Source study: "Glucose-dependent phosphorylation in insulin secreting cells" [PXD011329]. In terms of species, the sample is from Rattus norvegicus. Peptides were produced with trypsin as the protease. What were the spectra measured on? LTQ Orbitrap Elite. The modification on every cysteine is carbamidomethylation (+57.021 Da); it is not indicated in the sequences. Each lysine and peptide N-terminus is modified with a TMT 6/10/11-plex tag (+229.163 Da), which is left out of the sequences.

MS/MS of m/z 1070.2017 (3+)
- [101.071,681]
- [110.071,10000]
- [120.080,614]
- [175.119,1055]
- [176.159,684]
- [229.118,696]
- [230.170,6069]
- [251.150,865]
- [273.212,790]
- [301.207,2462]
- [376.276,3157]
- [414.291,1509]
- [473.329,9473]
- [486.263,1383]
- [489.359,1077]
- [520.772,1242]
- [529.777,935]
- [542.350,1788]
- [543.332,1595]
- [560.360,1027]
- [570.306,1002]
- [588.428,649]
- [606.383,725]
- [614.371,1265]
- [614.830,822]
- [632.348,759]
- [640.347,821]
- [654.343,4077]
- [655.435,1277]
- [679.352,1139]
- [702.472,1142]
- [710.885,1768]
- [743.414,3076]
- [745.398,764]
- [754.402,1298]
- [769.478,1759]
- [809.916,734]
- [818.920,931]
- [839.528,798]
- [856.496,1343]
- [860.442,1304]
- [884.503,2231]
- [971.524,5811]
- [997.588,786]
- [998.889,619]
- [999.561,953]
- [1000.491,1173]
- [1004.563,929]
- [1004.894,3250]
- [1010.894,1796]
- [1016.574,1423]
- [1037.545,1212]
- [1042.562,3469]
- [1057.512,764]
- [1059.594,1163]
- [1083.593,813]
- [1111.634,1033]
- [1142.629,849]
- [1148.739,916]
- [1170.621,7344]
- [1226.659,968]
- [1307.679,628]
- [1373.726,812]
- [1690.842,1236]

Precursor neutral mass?
3207.583 Da = 3 × (m/z − 1.00728).

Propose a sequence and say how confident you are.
{"ALEAELDAQHLSETFDNIDNLS(ph)PK": "almost certain, 99%"}

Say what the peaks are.
101.071 [Imm-Q] | 110.071 [Imm-H] | 120.080 [Imm-F] | 229.118 [int LD] | 230.170 [tag ion] | 251.150 [int HL] | 273.212 [a(1)+] | 301.207 [b(1)+] | 376.276 [y(1)+] | 414.291 [b(2)+] | 473.329 [y(2)+] | 542.350 [y(3)-H3PO4+] | 543.332 [b(3)+] | 614.371 [b(4)+] | 654.343 [b(10)++] | 655.435 [y(4)-H3PO4+] | 710.885 [b(11)++] | 743.414 [b(5)+] | 745.398 [b(12)-H2O++] | 754.402 [b(12)++] | 769.478 [y(5)-H3PO4+] | 809.916 [b(13)-H2O++] | 818.920 [b(13)++] | 856.496 [b(6)+] | 860.442 [b(14)-H2O++] | 884.503 [y(6)-H3PO4+] | 971.524 [b(7)+] | 997.588 [y(7)-H3PO4+] | 1000.491 [b(16)++] | 1037.545 [prec-H3PO4+++] | 1042.562 [b(8)+] | 1057.512 [b(17)++] | 1111.634 [y(8)-H3PO4+] | 1142.629 [a(9)+] | 1170.621 [b(9)+] | 1226.659 [y(9)-H3PO4+] | 1307.679 [b(10)+] | 1373.726 [y(10)-H3PO4+] | 1690.842 [y(13)-H3PO4+]